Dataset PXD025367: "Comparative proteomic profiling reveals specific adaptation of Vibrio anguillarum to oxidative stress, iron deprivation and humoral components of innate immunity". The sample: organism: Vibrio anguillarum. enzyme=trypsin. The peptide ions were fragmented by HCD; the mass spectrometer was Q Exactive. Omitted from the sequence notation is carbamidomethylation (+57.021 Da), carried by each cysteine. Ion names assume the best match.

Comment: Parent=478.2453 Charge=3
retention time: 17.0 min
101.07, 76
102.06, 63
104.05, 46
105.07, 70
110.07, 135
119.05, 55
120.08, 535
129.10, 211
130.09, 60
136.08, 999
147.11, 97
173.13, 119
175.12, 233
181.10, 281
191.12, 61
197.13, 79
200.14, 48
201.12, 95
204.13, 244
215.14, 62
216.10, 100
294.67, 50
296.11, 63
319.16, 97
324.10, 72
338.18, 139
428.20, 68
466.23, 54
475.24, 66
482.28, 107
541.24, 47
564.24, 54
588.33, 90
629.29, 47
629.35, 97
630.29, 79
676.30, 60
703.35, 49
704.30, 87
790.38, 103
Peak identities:
y1	175.12
y2	338.18
y3	475.24
y4	588.33
y4²⁺	294.67
y5	703.35
y6	790.38
b2	201.12
a2	173.13
int SQ	216.10
imm Q	101.07
imm H	110.07
imm Y	136.08
What it could be:
  LSSQNLSDLHYR	confident
PTMs: none | Chemical formula: C61H97N19O21 | Theoretical neutral mass: 1431.7106 Da | Precursor mass error: +2.4 ppm | Intensity explained: 44% | Cleavages seen: 7 of 11 | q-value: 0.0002 | Residues whose order the peaks leave open: L1-S2, S3-L6